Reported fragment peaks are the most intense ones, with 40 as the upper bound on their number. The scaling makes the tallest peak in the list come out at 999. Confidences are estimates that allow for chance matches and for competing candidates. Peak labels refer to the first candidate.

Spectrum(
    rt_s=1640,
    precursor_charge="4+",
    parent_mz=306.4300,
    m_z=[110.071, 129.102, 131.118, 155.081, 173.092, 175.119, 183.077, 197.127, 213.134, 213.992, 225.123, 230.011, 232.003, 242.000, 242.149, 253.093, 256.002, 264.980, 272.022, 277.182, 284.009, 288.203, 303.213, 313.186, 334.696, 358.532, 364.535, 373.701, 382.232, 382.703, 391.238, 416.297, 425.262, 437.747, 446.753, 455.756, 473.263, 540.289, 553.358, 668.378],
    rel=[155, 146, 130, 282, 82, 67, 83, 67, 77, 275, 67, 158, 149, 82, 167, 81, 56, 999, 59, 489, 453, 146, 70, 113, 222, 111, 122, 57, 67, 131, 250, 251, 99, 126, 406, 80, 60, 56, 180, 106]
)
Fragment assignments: 303.213 (y(2)+ +RK); 416.297 (y(3)+ +L); 553.358 (y(4)+ +H); 277.182 (y(4)++); 668.378 (y(5)+ +D); 334.696 (y(5)++); 391.238 (y(6)++ +L); 455.756 (y(7)++ +E); 242.149 (b(2)+ +LQ); 313.186 (b(3)+ +A); 129.102 (y(1)-H2O+); 382.232 (y(6)-H2O++); 446.753 (y(7)-H2O++); 225.123 (b(2)-NH3+); 110.071 (immonium H)
Candidate: LQAELDHLRK
Conf.: 90%
Alternatives: none close
Mods: none | Precursor mass error: +6.5 ppm | Bond coverage: 7 of 9 | From protein: Genetic suppressor element 1 (GSE1, Q14687) | Location: 1189-1198 | Residues the ladder does not order: L1-Q2, R9-K10

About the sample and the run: The sample was sourced from Homo sapiens. Digestion was done with trypsin. How were the ions fragmented? By HCD.